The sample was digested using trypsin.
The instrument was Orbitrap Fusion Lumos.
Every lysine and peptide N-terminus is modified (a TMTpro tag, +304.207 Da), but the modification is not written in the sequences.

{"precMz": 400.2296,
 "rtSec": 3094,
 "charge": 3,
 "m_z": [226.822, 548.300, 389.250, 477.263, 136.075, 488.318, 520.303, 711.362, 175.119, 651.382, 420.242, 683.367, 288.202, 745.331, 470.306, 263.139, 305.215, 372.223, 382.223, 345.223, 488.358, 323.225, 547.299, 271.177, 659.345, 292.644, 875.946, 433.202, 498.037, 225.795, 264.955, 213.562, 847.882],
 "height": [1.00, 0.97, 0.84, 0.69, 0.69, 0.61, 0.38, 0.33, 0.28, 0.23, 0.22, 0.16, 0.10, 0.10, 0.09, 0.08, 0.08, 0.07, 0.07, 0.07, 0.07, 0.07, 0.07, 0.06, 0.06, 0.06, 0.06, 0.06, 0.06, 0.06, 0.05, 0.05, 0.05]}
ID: DGAYVTLR, almost certain, 99%
Modified residues: only the fixed ones
Elemental formula: C47[13C]7H88N12[15N]2O16
Theoretical neutral mass: 1197.6678 Da
Intensity explained: 75%
Peak annotations:
| m/z | ion |
|---|---|
| 136.075 | immonium Y |
| 175.119 | y1 |
| 263.139 | internal YV |
| 271.177 | y2-NH3 |
| 288.202 | y2 |
| 305.215 | tag ion |
| 372.223 | y3-NH3 |
| 389.250 | y3 |
| 420.242 | b1 |
| 470.306 | y4-H2O |
| 477.263 | b2 |
| 488.318 | y4 |
| 520.303 | a3 |
| 548.300 | b3 |
| 651.382 | y5 |
| 683.367 | a4 |
| 711.362 | b4 |